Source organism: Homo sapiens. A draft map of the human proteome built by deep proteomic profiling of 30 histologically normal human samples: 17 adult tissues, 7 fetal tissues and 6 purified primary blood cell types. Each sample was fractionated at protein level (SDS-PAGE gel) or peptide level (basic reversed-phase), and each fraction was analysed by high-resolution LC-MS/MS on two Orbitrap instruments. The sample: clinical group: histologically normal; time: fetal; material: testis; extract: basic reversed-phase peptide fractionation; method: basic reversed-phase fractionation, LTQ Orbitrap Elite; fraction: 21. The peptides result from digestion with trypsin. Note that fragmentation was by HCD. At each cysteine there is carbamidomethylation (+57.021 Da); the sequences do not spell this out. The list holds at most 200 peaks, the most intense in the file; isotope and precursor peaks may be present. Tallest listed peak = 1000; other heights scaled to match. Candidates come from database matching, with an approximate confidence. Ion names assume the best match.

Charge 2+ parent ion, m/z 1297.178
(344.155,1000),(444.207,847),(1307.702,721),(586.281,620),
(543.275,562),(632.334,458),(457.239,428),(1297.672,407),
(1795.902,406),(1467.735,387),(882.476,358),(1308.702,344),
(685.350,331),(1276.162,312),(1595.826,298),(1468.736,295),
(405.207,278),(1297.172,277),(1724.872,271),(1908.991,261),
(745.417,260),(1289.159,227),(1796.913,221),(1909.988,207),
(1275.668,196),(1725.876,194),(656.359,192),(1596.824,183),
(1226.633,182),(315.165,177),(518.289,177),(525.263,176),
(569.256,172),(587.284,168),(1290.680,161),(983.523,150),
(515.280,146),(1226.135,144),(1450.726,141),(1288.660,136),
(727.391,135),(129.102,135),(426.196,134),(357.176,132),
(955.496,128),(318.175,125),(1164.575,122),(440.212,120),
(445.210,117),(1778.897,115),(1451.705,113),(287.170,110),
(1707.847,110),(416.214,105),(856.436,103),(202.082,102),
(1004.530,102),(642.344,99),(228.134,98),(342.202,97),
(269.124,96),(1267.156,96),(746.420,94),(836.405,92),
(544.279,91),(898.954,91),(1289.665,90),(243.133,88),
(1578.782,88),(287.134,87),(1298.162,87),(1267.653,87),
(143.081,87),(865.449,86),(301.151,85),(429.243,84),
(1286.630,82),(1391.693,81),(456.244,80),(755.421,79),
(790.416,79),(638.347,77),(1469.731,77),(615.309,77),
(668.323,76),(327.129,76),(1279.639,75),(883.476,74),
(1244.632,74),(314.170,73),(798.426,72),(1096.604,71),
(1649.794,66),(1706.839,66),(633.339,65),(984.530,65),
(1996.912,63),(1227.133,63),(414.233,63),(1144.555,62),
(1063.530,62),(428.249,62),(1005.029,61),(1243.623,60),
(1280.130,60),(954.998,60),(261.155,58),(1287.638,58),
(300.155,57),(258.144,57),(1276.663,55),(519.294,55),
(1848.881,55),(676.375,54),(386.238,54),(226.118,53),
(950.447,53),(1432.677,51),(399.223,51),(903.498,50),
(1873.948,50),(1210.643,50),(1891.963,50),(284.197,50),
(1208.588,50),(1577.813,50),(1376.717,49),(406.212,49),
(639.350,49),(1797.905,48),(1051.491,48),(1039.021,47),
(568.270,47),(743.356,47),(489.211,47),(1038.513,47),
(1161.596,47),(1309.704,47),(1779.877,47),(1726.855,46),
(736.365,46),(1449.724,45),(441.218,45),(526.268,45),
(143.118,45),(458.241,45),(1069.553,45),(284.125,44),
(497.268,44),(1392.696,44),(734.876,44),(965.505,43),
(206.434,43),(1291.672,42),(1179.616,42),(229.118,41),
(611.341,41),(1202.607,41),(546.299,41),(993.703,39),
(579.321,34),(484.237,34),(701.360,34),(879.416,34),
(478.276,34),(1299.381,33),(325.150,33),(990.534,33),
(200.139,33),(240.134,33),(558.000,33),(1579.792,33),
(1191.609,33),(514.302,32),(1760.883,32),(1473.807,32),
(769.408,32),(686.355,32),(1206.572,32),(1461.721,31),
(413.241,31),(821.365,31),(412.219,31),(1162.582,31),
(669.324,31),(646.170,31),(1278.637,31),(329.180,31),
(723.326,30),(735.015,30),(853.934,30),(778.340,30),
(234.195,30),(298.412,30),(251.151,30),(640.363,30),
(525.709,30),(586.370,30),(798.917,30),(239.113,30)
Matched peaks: 129.102 (y1-18), 143.081 (b1), 200.139 (int(NL-28)), 202.082 (int(SGG)), 228.134 (int(NL)), 229.118 (int(EV)), 239.113 (int(TH)), 240.134 (int(EK-18)), 243.133 (int(LE)), 251.151 (int(HL)), 258.144 (int(EK)), 261.155 (y2), 269.124 (b3-18), 284.197 (int(VLA)), 287.134 (b3), 300.155 (int(GLE)), 301.151 (y3-17), 314.170 (int(LAE)), 315.165 (int(NLS)), 318.175 (y3), 329.180 (int(AEK)), 342.202 (int(LEV)), 344.155 (b4), 357.176 (int(GGLE)), 399.223 (int(GLEV)), 405.207 (y4), 406.212 (y4 M+1), 413.241 (int(EVLA)), 428.249 (int(LNLS)), 429.243 (a5), 457.239 (b5), 458.241 (b5 M+1), 478.276 (int(HLNL)), 489.211 (int(AEKC)), 518.289 (y5), 519.294 (y5 M+1), 568.270 (b6-18), 586.281 (b6), 587.284 (b6 M+1), 615.309 (y6-17), 632.334 (y6), 633.339 (y6 M+1), 676.375 (int(PNLTHL)), 685.350 (b7), 686.355 (b7 M+1), 745.417 (y7), 746.420 (y7 M+1), 798.426 (b8), 853.934 (y15-18^2), 856.436 (b16^2), 865.449 (y8-17), 882.476 (y8), 883.476 (y8 M+1), 954.998 (y17^2), 955.496 (y17^2 M+1), 965.505 (y9-18), 983.523 (y9), 984.530 (y9 M+1), 1004.530 (y18^2), 1005.029 (y18^2 M+1), 1096.604 (y10), 1210.643 (y11), 1226.135 (y23^2), 1226.633 (y23^2 M+1), 1227.133 (y23^2 M+2), 1286.630 (b12), 1287.638 (b12 M+1), 1288.660 (p-17^2), 1289.159 (p-17^2 M+1), 1289.665 (p-17^2 M+2), 1290.680 (y12-17), 1297.172 (p^2), 1297.672 (p^2 M+1), 1307.702 (y12), 1308.702 (y12 M+1), 1309.704 (y12 M+2), 1449.724 (y13-18), 1467.735 (y13), 1468.736 (y13 M+1), 1469.731 (y13 M+2), 1577.813 (y14-18), 1595.826 (y14), 1596.824 (y14 M+1), 1707.847 (y15-17), 1724.872 (y15), 1725.876 (y15 M+1), 1795.902 (y16), 1796.913 (y16 M+1), 1797.905 (y16 M+2), 1891.963 (y17-17), 1908.991 (y17), 1909.988 (y17 M+1)
Interpretation: (carb)-VSGGLEVLAEKCPNLTHLNLSGNK (high)
PTMs: carbamylation on the N-terminus | Calculated mass: 2592.3330 Da | Bond coverage: 21 of 23 | Protein: Acidic leucine-rich nuclear phosphoprotein 32 family member A (ANP32A, P39687) | Position in protein: 76-99 | Neutral mass: 2592.341 Da